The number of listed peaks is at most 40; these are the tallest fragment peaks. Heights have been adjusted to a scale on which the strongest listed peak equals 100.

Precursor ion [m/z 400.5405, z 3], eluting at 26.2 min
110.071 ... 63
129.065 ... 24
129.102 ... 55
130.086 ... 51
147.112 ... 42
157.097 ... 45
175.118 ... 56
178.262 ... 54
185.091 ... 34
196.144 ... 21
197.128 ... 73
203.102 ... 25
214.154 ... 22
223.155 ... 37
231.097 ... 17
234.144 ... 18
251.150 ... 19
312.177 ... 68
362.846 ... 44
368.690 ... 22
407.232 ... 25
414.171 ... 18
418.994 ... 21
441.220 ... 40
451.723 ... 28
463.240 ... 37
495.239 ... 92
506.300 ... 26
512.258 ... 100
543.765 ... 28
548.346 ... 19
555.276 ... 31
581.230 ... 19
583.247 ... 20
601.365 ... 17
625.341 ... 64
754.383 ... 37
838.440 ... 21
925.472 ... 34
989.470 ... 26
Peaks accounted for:
147.11,y1
407.23,y3
506.30,y4
451.72,y8^2
989.47,y9
495.24,y9^2
543.77,y10^2
362.85,y10^3
129.10,y1-18
130.09,y1-17
838.44,y8-64
925.47,y9-64
463.24,y9-64^2
581.23,int. PSGSDH
110.07,H immonium
Proposed sequence: LPSGSDHVM[+15.9949]LK [near certain, 99%]
Calculated mass: 1198.6016 Da | Precursor error: -1.6 ppm | Bonds covered: 6 of 10 | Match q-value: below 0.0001 | Protein: Neural cell adhesion molecule 1 (NCAM1, A0A2I3NI70) | Residues: 719-729

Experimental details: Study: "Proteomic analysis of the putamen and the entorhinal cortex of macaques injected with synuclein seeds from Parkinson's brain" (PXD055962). Recorded for this sample: organism: Papio (baboon). For digestion, trypsin was used. The fragmentation method was HCD, and the measurements were made on Orbitrap Fusion Lumos.